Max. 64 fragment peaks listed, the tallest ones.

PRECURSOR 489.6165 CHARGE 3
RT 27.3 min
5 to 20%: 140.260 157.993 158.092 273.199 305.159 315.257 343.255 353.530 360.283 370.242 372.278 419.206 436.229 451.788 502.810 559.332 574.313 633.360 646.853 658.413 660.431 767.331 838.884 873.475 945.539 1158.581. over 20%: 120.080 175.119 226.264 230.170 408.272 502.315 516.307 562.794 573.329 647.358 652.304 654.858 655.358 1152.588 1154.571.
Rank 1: [+229.1629]-IK[+229.1629]DSENFR
Estimated probability: 99%
Could also be: none
Calculated mass: 1465.8295 Da; Error: -1.2 ppm; Share of listed intensity explained: 56%; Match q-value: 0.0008; Neutral mass: 1465.828 Da; Order not shown by the fragments: none
Peak assignments: 175.119 (y1) | 436.229 (y3) | 652.304 (y5) | 767.331 (y6) | 562.794 (y7^2) | 343.255 (b1) | 408.272 (b3^2) | 451.788 (b4^2) | 516.307 (b5^2) | 573.329 (b6^2) | 646.853 (b7^2) | 158.092 (y1-NH3) | 305.159 (y2-NH3) | 419.206 (y3-NH3) | 315.257 (a1) | 120.080 (imm(F)) | 230.170 (cleaved tag) | 647.358 (b7^2 iso1)

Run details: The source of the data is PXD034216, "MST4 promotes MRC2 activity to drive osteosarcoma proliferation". The sample under study is from Homo sapiens. Experimental condition: strain: SaOS-2; material: osteosarcoma cells; tmt mix: MST4 overexpression and empty vector control, three replicates each. Protein digestion was performed with trypsin. Instrument: Orbitrap Fusion; fragmentation: HCD.